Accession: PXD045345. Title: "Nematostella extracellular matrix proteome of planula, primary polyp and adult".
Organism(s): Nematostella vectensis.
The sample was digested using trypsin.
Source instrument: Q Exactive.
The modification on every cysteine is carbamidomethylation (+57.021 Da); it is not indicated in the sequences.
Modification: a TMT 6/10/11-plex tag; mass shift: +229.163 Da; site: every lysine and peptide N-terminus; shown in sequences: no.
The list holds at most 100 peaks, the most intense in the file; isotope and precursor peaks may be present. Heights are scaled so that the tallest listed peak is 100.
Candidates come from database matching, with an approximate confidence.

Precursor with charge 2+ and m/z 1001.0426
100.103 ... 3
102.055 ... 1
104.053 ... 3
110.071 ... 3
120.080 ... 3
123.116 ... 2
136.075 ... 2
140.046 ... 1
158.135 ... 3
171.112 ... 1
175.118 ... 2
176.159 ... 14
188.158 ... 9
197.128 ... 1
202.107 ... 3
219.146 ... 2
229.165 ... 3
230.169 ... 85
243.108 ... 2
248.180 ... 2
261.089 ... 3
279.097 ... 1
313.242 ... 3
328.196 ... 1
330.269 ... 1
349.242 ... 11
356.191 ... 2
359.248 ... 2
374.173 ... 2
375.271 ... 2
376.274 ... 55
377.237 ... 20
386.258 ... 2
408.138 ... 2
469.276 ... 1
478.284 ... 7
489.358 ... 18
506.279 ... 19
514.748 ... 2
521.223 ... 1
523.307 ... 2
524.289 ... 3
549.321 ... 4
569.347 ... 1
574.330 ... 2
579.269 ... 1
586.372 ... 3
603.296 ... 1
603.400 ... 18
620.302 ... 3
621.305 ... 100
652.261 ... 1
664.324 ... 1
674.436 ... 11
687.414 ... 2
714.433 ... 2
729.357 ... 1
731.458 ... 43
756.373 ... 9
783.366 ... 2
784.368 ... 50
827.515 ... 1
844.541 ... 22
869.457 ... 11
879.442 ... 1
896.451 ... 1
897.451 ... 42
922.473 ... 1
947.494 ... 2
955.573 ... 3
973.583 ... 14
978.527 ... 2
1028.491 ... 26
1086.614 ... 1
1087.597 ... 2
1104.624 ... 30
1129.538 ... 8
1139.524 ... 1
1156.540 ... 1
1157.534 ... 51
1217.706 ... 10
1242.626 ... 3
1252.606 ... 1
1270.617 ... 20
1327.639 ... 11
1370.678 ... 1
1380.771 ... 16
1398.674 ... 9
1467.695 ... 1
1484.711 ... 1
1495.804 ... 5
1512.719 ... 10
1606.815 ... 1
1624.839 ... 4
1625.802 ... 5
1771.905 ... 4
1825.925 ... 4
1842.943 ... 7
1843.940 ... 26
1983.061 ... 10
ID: FEDYIMEIGANIK (confidence 0.99)
Modified residues: only the fixed ones
Molecular formula: C86[13C]8H147N17[15N]2O26S
Calculated mass: 2000.0694 Da
Cleavages seen: 12 of 12
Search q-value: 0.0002
Source protein: Barrier-to-autointegration factor 1 (NEMVEDRAFT_v1g195148, A7T0B6)
Position in protein: 58-70
Order not shown by the fragments: none
Identified fragments:
- y1, 376.274
- y2, 489.358
- y3, 603.400
- y4, 674.436
- y5, 731.458
- y6, 844.541
- y7, 973.583
- y8, 1104.624
- y9, 1217.706
- y10, 1380.771
- y11, 1495.804
- y12, 1624.839
- b1, 377.237
- b2, 506.279
- b3, 621.305
- b4, 784.368
- b5, 897.451
- b6, 1028.491
- b7, 1157.534
- b8, 1270.617
- b9, 1327.639
- b10, 1398.674
- b11, 1512.719
- b12, 1625.802
- y1-NH3, 359.248
- y3-NH3, 586.372
- y5-NH3, 714.433
- y6-NH3, 827.515
- y7-H2O, 955.573
- y8-H2O, 1086.614
- y8-NH3, 1087.597
- y12-H2O, 1606.815
- b3-H2O, 603.296
- b5-H2O, 879.442
- b7-H2O, 1139.524
- b8-H2O, 1252.606
- a1, 349.242
- a2, 478.284
- a4, 756.373
- a5, 869.457
- a7, 1129.538
- a8, 1242.626
- a10, 1370.678
- IG internal, 171.112
- GAN internal, 243.108
- ME internal, 261.089
- DY internal, 279.097
- IGAN internal, 356.191
- IME internal, 374.173
- EDY internal, 408.138
- EDYI internal, 521.223
- immonium E, 102.055
- immonium M, 104.053
- immonium F, 120.080
- immonium Y, 136.075
- tag ion, 230.169